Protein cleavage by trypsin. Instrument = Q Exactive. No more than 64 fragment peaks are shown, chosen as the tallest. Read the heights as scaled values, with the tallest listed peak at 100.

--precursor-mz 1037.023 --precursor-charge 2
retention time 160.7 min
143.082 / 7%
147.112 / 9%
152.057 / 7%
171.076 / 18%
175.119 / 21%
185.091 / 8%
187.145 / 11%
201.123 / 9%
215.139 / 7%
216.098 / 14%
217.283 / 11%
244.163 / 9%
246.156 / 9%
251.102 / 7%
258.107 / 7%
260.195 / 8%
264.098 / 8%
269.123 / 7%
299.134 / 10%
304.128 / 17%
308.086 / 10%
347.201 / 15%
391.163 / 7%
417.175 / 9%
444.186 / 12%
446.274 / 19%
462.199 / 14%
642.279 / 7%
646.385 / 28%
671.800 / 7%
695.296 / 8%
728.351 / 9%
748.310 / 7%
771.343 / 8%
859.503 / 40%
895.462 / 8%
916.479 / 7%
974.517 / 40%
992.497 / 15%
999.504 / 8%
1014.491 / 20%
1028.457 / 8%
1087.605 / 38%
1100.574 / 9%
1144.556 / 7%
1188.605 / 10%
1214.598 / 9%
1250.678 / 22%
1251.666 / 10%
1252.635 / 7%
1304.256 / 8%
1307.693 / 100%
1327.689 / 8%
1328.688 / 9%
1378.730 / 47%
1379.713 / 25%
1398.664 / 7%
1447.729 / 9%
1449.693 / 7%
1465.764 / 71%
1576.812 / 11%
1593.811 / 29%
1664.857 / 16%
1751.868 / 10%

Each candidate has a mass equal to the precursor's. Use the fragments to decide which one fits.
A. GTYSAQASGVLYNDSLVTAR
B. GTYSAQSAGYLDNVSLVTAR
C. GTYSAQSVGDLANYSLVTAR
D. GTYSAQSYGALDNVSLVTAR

B
Ion matches (b and y): 11 for A, 16 for B, 11 for C and 14 for D.

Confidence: fairly high, 90%
Annotated peaks: 175.119 is y(1), 201.123 is internal SL, 216.098 is internal QS, 246.156 is y(2), 251.102 is internal YS, 304.128 is b(3)-H2O, 347.201 is y(3), 391.163 is b(4)-H2O, 446.274 is y(4), 462.199 is b(5)-H2O, 646.385 is y(6), 695.296 is b(7), 859.503 is y(8), 974.517 is y(9), 999.504 is y(19)-H2O++, 1087.605 is y(10), 1250.678 is y(11), 1307.693 is y(12), 1378.730 is y(13), 1447.729 is y(14)-H2O, 1465.764 is y(14), 1576.812 is y(15)-NH3, 1593.811 is y(15), 1664.857 is y(16), 1751.868 is y(17)